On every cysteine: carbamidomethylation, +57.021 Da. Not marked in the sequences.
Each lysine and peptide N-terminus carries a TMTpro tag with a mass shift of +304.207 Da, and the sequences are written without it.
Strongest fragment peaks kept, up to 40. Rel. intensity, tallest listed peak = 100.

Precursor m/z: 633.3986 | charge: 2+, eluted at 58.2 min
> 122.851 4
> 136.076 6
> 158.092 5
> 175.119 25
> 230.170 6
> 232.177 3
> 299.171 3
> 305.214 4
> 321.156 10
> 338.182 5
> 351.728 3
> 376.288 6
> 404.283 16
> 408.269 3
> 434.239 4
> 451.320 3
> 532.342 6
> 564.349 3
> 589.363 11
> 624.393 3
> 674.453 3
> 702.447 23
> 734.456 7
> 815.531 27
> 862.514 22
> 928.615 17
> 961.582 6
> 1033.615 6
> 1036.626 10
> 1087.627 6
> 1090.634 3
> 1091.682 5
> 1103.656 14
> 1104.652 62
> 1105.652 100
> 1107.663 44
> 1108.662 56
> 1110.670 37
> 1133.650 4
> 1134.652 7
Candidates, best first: {"VQGIIIYR": "99%"}
Formula: C53[13C]7H101N13[15N]2O14
Mass error: -0.1 ppm
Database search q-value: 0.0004
Peptide ends: one end was not made by the enzyme
Residues the ladder does not order: none
Assignments:
* 175.12 = y1+ +R
* 338.18 = y2+ +Y
* 564.35 = y4+ +II
* 734.46 = y6+ +GI
* 862.51 = y7+ +Q
* 404.28 = b1+ +V
* 532.34 = b2+ +Q
* 589.36 = b3+ +G
* 702.45 = b4+ +I
* 815.53 = b5+ +I
* 928.62 = b6+ +I
* 1091.68 = b7+ +Y
* 158.09 = y1-NH3+
* 321.16 = y2-NH3+
* 434.24 = y3-NH3+
* 376.29 = a1+
* 674.45 = a4+
* 624.39 = precursor-H2O++
* 299.17 = int. QGI
* 136.08 = immonium Y
* 305.21 = whole tag

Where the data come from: Sample source (organism): Mus musculus. Proteins were proteolysed with trypsin. Fragmentation was carried out by HCD.